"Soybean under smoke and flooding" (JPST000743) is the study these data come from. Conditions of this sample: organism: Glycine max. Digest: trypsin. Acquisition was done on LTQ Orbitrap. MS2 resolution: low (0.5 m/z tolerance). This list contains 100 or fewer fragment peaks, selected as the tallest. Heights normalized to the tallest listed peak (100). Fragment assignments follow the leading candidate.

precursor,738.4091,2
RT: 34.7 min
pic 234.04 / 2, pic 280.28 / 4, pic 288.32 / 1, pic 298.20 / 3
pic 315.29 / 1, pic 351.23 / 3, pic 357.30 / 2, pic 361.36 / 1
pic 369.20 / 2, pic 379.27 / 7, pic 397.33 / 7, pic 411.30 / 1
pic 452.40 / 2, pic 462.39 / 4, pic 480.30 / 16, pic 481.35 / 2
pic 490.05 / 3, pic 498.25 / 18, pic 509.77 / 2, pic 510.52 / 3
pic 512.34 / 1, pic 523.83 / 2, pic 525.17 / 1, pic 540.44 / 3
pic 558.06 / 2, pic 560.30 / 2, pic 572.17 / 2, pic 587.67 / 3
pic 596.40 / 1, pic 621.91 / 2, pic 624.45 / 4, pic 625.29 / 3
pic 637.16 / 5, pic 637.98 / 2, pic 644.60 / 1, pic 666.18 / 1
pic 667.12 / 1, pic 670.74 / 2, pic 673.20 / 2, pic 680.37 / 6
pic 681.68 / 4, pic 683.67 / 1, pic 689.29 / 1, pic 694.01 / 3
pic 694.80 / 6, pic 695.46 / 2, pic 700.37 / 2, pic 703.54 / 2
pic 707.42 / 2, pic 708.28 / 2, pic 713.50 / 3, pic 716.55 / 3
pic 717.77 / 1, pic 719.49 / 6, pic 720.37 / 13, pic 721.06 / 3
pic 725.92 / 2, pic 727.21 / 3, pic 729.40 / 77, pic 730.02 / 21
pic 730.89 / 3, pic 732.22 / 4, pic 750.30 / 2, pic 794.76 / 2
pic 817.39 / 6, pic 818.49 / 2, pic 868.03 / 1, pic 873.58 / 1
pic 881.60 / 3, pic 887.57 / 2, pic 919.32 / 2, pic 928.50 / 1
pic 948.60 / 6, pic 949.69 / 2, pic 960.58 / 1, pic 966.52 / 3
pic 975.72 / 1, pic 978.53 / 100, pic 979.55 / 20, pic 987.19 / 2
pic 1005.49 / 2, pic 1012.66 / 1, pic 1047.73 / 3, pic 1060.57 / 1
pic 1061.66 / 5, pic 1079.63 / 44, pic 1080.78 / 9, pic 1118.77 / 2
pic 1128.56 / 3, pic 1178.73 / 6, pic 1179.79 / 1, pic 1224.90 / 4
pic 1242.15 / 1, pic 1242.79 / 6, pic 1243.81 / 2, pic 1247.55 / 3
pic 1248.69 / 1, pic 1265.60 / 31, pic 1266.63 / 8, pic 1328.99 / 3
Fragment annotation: 510.52 y4, 881.60 y8, 978.53 y9 +P, 1079.63 y10 +T, 1178.73 y11 +V, 1265.60 y12 +S, 298.20 b3 +PLS, 498.25 b5 +VT, 966.52 b10, 1242.79 b12 +LY, 280.28 b3-H2O, 480.30 b5-H2O, 948.60 b10-H2O, 369.20 a4, 729.40 parent-H2O²⁺, 481.35 b5-H2O+i, 979.55 y9+i, 1080.78 y10+i, 1179.79 y11+i, 1243.81 b12+i, 1266.63 y12+i
Best candidate: PLSVTPGNTVLYSK
Match probability: 99%
Elemental formula: C67H110N16O21 | Calculated mass: 1474.8031 Da | Share of listed intensity explained: 62% | Backbone bonds with an ion: 7 of 13 | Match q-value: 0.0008 | Stretches of unproven order: P1-L2, G7-V10, L11-Y12, S13-K14